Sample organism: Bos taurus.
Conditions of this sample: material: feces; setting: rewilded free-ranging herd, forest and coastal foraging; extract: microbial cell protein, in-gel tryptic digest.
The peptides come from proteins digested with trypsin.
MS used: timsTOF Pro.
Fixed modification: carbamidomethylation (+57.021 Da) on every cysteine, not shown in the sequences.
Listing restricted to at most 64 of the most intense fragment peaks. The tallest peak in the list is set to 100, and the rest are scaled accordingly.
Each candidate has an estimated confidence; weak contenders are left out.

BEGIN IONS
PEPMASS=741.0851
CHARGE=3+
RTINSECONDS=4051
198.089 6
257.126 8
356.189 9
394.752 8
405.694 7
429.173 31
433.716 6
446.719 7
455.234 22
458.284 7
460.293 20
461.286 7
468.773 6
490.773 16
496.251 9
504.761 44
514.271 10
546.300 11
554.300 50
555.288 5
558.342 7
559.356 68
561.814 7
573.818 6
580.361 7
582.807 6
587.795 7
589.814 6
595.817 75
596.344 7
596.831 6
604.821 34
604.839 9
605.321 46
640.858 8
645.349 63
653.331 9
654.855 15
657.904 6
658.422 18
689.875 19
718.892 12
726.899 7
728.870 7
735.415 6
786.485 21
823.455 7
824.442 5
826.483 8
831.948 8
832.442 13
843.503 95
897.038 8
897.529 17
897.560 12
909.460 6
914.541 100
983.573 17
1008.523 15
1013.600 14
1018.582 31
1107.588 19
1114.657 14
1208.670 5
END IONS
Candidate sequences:
1. NAAGDPQRVVVTVAGQVVTLAR (secure, 99%)
Formula: C95H165N31O30
Matched intensity: 75%
Source protein: Fc gamma binding protein (FCGBP, A0AAA9SGY6)
Location: 2499-2520
Taxon: Bos taurus
Precursor neutral mass: 2220.233 Da
Peak annotations: 914.541 -> y9, 843.503 -> y8, 595.817 -> b12-H2O²⁺, 559.356 -> y5, 645.349 -> b13-H2O²⁺, 554.300 -> b11²⁺, 605.321 -> b12²⁺ M+1, 504.761 -> b10²⁺, 604.821 -> b12²⁺, 429.173 -> b5, 1018.582 -> y20²⁺, 455.234 -> b9²⁺, 786.485 -> y7, 460.293 -> y4, 689.875 -> b14²⁺, 1107.588 -> b11, 658.422 -> y6, 1008.523 -> b10, 1013.600 -> y10, 1114.657 -> y11, 356.189 -> internal VAGQ, 496.251 -> b10-NH3²⁺, 257.126 -> b3, 897.038 -> y17²⁺, 826.483 -> y8-NH3, 831.948 -> b17²⁺, 446.719 -> b9-NH3²⁺, 405.694 -> b8²⁺, 909.460 -> b9, 735.415 -> prec-NH3³⁺